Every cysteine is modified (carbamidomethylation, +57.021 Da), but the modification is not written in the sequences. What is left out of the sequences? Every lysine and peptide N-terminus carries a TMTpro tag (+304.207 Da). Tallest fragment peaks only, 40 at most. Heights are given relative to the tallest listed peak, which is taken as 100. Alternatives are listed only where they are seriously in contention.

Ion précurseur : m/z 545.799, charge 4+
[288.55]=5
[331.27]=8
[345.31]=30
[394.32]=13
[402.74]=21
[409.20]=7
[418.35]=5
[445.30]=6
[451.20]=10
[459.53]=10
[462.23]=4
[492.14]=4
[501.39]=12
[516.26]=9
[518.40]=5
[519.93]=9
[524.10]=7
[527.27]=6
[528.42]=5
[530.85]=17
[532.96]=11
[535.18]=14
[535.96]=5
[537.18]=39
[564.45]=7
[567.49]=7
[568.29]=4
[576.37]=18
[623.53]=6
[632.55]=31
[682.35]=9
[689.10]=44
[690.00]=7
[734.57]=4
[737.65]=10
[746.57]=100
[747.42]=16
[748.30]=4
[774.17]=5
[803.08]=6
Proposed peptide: R(+0.98)NLDIERPTYTNLNR
Chance of being right: 75%
Next best: RN(+0.98)LDIERPTYTNLNR (15%)
The peaks do not settle the modification site.
Neutral mass: 2179.167 Da
Matched peaks (top candidate):
345.31 b3++
402.74 b4++
459.53 b5++ or y11+++
462.23 b1
516.26 y4
576.37 b2
632.55 y10++
689.10 y11++
746.57 y12++
803.08 y13++

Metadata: The biological source of the sample is Homo sapiens. Recorded for this sample: material: retina (macular punch inferior to fovea); mixed in multiplex: post-mortem interval 12 h and 18 h, 7 donors; fraction: high pH fraction 21% acetonitrile. The sample was digested using trypsin. Acquisition details: instrument Orbitrap Eclipse, fragmentation CID. The fragment scans are low resolution (about ±0.5 m/z).